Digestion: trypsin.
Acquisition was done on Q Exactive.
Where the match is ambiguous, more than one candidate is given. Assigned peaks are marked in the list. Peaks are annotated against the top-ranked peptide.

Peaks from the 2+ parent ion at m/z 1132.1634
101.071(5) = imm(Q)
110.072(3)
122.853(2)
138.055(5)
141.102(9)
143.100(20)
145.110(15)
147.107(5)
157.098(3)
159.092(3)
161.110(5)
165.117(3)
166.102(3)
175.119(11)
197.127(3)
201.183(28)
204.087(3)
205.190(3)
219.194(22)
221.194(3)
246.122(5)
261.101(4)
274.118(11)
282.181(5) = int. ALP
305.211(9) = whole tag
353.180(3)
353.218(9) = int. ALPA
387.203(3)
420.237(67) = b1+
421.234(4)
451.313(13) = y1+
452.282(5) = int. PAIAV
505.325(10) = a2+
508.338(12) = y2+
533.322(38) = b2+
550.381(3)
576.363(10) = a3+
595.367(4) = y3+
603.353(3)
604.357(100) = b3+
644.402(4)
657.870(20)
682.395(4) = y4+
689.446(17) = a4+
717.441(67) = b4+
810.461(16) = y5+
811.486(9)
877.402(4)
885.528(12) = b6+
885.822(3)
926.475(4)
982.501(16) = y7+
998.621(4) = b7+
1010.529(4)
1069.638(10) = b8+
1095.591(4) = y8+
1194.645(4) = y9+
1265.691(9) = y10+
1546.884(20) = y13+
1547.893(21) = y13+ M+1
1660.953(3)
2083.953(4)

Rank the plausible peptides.
  [+304.2054]-DLALPAIAVIGDQSSGK[+304.2054] (prob. 90%)

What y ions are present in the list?
y1, y2, y3, y4, y5, y7, y8, y9, y10 and y13.

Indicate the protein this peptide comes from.
Antiviral effector Mx3 (K9JYG6), residues 34 to 50.

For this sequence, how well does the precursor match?
Error +3.4 ppm vs. calculated m/z 1132.1595.

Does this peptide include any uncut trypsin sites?
None present.